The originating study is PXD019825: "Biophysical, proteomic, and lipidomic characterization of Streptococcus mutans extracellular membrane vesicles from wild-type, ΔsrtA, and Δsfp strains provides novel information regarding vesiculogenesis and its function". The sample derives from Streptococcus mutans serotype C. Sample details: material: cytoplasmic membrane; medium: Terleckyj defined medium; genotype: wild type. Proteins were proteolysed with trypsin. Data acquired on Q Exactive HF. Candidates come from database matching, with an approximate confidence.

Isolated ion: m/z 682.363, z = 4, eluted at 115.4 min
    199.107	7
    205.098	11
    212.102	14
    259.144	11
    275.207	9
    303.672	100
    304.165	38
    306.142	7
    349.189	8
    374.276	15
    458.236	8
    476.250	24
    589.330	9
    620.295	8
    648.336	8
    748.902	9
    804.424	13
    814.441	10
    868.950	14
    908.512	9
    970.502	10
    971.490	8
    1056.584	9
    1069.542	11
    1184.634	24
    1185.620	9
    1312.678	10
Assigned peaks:
304.165	GFV internal
476.250	b5
1184.634	y9
374.276	y3
212.102	b3-H2O
868.950	y14-NH3 2+
804.424	y13-H2O 2+
1069.542	y17 2+
205.098	GF internal
1312.678	y10
970.502	y15 2+
275.207	y2
908.512	y7
748.902	y12 2+
589.330	b6
648.336	y10-NH3 2+
458.236	b5-H2O
306.142	TGF internal
199.107	PT internal
What it could be: {"ATGFVIPTWQEALQEFYKQDVKK": 0.90}
Mods: none | Elemental formula: C128H192N30O36 | Calculated monoisotopic mass: 2725.4116 Da | Share of listed intensity explained: 61% | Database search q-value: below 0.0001 | Measured neutral mass: 2725.423 Da